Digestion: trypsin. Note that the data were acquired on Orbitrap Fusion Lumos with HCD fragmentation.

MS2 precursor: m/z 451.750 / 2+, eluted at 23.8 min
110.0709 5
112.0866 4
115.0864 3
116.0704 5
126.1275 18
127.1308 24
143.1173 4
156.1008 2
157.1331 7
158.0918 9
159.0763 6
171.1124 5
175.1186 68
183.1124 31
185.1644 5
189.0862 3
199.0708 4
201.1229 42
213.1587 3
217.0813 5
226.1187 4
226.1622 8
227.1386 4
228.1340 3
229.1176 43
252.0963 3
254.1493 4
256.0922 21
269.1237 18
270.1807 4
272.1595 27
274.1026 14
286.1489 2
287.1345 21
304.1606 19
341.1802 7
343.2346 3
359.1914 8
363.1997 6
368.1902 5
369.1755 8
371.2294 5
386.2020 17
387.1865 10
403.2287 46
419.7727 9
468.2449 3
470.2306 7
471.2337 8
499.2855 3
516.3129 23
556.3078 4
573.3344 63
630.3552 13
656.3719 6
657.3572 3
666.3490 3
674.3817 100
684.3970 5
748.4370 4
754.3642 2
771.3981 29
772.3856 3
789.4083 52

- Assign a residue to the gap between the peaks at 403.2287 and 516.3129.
  The residue mass of leucine or isoleucine (L/I) is 113.0841, which matches the gap of 113.0842.

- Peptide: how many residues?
  Its length is 8 residues.

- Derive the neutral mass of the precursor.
  901.485 Da, the result of (m/z minus 1.00728) times 2.

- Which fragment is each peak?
  112.0866: imm(R-NH3), 143.1173: int GL-CO, 158.0918: y1-NH3, 159.0763: int TG, 171.1124: int GL, 175.1186: y1, 185.1644: int LV-CO, 189.0862: int DT-CO, 199.0708: int DT-H2O, 201.1229: a2, 213.1587: int LV, 217.0813: int DT, 229.1176: b2, 254.1493: int TGL-H2O, 256.0922: int DTG-H2O, 270.1807: int GLV, 272.1595: int TGL, 274.1026: int DTG, 286.1489: y2-H2O, 287.1345: y2-NH3, 304.1606: y2, 359.1914: a4, 369.1755: b4-H2O, 371.2294: int TGLV, 386.2020: y3-NH3, 387.1865: b4, 403.2287: y3, 499.2855: y4-NH3, 516.3129: y4, 556.3078: y5-NH3, 573.3344: y5, 656.3719: y6-H2O, 657.3572: y6-NH3, 674.3817: y6, 771.3981: y7-H2O, 772.3856: y7-NH3, 789.4083: y7

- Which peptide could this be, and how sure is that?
  LDTGLVER (confidence 99%)